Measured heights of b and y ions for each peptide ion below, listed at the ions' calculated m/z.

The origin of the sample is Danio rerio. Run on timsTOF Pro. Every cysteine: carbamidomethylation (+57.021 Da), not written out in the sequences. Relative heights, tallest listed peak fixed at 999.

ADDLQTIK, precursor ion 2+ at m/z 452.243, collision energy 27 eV
260.197/155 = y2
302.098/395 = b3
361.245/730 = y3
415.182/144 = b4
489.303/927 = y4
602.387/371 = y5
717.414/999 = y6
832.441/323 = y7

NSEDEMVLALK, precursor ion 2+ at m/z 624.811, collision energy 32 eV
260.197/612 = y2
331.125/924 = b3
331.234/674 = y3
444.318/137 = y4
446.152/262 = b4
543.386/112 = y5
575.194/662 = b5
674.427/999 = y6
706.235/599 = b6
803.470/112 = y7
805.303/712 = b7
918.496/500 = y8
989.424/237 = b9
1047.539/674 = y9
1134.571/300 = y10

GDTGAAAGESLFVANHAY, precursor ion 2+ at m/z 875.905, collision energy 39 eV
274.103/275 = b3
331.125/53 = b4
390.177/53 = y3
402.162/415 = b5
473.199/526 = b6
504.220/193 = y4
544.236/999 = b7
575.257/579 = y5
601.258/210 = b8
674.326/397 = y6
730.300/315 = b9
817.332/263 = b10
821.394/263 = y7
930.416/228 = b11
934.478/234 = y8
1021.510/240 = y9
1077.485/134 = b12
1150.553/58 = y10
1176.553/152 = b13
1207.574/105 = y11
1278.611/58 = y12
1349.648/222 = y13
1477.707/53 = y15

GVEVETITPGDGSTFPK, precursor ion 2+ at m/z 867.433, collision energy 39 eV
244.166/152 = y2
286.140/328 = b3
385.208/392 = b4
391.234/224 = y3
514.251/440 = b5
615.298/431 = b6
636.335/72 = y6
728.383/480 = b7
751.362/232 = y7
808.384/168 = y8
829.430/623 = b8
905.436/775 = y9
1006.484/999 = y10
1119.568/208 = y11
1220.616/336 = y12
1349.658/72 = y13

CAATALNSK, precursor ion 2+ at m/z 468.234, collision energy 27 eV
232.075/184 = b2
234.145/270 = y2
303.112/572 = b3
348.188/559 = y3
404.160/59 = b4
461.272/72 = y4
475.197/309 = b5
532.309/532 = y5
588.281/151 = b6
633.357/999 = y6
704.394/717 = y7
775.431/717 = y8
789.356/315 = b8